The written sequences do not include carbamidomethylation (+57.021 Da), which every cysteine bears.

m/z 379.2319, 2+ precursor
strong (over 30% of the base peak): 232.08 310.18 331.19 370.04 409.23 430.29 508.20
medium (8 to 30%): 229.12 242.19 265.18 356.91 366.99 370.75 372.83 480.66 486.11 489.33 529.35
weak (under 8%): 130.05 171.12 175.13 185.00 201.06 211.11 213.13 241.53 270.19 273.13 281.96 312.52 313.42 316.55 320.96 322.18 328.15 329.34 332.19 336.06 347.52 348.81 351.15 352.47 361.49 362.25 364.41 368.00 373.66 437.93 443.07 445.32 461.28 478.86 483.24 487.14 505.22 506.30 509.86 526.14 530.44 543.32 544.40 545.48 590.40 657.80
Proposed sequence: EVVVVGR (confidence 99%)
Modified residues: none
Precursor mass error: -0.2 ppm
Intensity explained: 56%
Cleavages seen: 5 of 6
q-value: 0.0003
Species: Bacillus subtilis
Observed mass: 756.449 Da
Order taken from the database: E1-V2
Fragment matches:
175.13: y(1)
232.08: y(2)
331.19: y(3)
430.29: y(4)
529.35: y(5)
265.18: y(5)++
229.12: b(2)
328.15: b(3)
211.11: b(2)-H2O
310.18: b(3)-H2O
409.23: b(4)-H2O
201.06: a(2)
370.04: prec-H2O++
530.44: y(5) 13C

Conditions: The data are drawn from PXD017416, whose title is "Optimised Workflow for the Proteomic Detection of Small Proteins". This one is from Bacillus subtilis subsp. subtilis str. 168. It compares small protein enrichment on small-pore solid phase material, alternative proteases to trypsin (Lys-C, Arg-C, chymotrypsin) and a proteogenomic search database, and applies the protocol to cells grown under 14 conditions. Experimental condition: strain: 168 trp+; material: cells; extract: trypsin digest; method: LTQ Orbitrap Elite, CID. Digestion: trypsin. MS2 fragmentation method: CID. MS2 resolution: low (0.5 m/z tolerance).